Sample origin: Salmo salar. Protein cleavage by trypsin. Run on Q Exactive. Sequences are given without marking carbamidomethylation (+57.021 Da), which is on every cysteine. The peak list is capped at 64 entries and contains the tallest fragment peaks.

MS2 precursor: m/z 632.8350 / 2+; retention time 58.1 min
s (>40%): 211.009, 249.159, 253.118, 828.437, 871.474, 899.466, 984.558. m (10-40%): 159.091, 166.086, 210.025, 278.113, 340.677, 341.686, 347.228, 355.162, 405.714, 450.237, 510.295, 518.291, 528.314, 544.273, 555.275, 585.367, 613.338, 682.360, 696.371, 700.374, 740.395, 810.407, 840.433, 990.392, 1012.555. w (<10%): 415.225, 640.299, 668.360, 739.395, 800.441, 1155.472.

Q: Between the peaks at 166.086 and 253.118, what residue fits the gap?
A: Spacing 87.032 -> serine (S), residue mass 87.032.

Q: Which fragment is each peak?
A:
y1 166.086
y2 253.118
y8 810.407
b6 613.338
b7 700.374
b8 828.437
b9 899.466
b9^2 450.237
b10 1012.555
b7-H2O 682.360
b7-H2O^2 341.686
b8-H2O^2 405.714
a8 800.441
a9 871.474
a10 984.558

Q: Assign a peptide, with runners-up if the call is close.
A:
1. RLQGTGSQAISF [99%]

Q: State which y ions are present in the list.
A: y1, y2 and y8.

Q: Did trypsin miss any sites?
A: No cut occurred after R1, so the count is 1.